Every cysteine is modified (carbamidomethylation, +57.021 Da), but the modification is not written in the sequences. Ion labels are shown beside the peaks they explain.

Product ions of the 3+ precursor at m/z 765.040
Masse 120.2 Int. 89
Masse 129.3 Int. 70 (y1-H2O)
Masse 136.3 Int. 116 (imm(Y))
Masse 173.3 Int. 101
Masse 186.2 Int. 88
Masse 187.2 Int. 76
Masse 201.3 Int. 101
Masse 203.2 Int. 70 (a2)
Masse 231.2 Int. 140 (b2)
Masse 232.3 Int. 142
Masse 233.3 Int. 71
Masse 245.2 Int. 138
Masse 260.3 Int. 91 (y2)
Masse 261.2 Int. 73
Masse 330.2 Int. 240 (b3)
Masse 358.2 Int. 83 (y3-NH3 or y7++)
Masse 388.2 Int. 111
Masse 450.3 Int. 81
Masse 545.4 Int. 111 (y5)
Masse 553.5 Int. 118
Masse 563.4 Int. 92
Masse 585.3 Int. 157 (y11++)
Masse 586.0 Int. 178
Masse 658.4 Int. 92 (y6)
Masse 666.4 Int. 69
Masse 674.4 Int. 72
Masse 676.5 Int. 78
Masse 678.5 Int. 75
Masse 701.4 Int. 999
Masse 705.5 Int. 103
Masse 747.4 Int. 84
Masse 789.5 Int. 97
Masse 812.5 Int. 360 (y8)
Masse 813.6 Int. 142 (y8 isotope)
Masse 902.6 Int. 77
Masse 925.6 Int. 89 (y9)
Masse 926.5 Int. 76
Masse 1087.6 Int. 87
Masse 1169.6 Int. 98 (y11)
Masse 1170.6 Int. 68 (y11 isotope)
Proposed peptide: DDVMGESLYNPM(ox)LPGIVADLK (high)
Modifications: oxidation on M12; Matched intensity: 37%; Cleavages seen: 8 of 20; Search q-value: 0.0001

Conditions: Sample details: organism: Salmonella enterica serovar Typhimurium; material: cells; medium: M9CA medium with glucose. Proteins were subjected to digestion with trypsin. The measurements were made on Orbitrap Fusion Lumos. Low-resolution MS/MS; allow 0.5 m/z on fragment masses.